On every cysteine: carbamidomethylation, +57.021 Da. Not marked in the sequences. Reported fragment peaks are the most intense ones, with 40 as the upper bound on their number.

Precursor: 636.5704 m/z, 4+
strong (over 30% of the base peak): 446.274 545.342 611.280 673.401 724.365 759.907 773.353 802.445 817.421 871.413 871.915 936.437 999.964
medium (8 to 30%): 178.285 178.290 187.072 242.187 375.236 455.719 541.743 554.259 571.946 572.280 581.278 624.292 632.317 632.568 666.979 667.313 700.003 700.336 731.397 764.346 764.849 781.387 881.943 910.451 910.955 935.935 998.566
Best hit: THDSIGLGEDGPTHQPVEQVASLR 99%
Modified residues: none
Chemical formula: C107H171N33O39
Error: +4.4 ppm
Explained intensity: 92%
Bonds covered: 13 of 23
Organism: Escherichia coli
Observed mass: 2542.252 Da
Specificity: one end was not made by the enzyme
Residues whose order the peaks leave open: T1-I5, P12-Q15, P16-V17, S22-R24
Fragment annotation: 187.072 = internal-GE, 375.236 = y3, 446.274 = y4, 455.719 = b9^2+, 541.743 = b11^2+, 545.342 = y5, 554.259 = b5, 581.278 = b17^3+, 611.280 = b6, 624.292 = b18^3+, 632.317 = prec-NH3^4+, 632.568 = prec-NH3^4+ 13C, 666.979 = b19^3+, 667.313 = b19^3+ 13C, 673.401 = y6, 700.003 = b20^3+, 700.336 = b20^3+ 13C, 724.365 = b7, 731.397 = y13^2+, 759.907 = y14^2+, 764.346 = b15-H2O^2+, 764.849 = b15-H2O^2+ 13C, 773.353 = b15^2+, 781.387 = b8, 802.445 = y7, 817.421 = y15^2+, 871.413 = b17^2+, 871.915 = b17^2+ 13C, 881.943 = y16^2+, 910.451 = y17^2+, 910.955 = y17^2+ 13C, 935.935 = b18^2+, 936.437 = b18^2+ 13C, 998.566 = y9, 999.964 = b19^2+

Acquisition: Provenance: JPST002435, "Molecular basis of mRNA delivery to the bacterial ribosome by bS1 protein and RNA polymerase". The sample was obtained from Escherichia coli. Recorded for this sample: fraction: peptide SEC fraction 8. Protease used: trypsin. Instrument = Orbitrap Fusion Lumos; fragmentation = HCD.